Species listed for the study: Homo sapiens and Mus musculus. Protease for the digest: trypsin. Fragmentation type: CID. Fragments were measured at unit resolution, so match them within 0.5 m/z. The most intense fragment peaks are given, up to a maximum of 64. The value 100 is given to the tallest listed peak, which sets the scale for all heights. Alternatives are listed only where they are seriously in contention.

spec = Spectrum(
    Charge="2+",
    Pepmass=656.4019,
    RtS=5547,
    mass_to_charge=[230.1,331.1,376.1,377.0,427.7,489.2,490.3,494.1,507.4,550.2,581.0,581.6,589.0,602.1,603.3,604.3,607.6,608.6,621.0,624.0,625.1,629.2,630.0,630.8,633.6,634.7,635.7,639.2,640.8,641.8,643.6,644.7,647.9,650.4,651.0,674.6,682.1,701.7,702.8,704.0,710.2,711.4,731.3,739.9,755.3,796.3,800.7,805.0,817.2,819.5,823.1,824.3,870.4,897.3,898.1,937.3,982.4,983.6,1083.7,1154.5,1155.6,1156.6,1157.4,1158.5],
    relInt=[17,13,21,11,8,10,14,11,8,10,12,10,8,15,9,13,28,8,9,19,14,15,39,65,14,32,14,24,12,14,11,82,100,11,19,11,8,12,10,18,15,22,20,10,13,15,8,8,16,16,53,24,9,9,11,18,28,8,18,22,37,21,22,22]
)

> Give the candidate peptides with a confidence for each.
[TMT6plex]-TYSELLK[TMT6plex] (0.98)

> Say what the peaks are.
331.1: b1, 376.1: y1, 489.2: y2, 494.1: b2, 581.0: b3, 602.1: y3, 710.2: b4, 731.3: y4, 823.1: b5, 824.3: b5 isotope

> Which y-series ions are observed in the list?
y1, y2, y3 and y4.

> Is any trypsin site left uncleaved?
There are none.

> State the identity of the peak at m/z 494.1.
m/z 494.1 represents b2, namely the first 2 residues (TY), charge 1+.

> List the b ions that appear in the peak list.
b1, b2, b3, b4 and b5.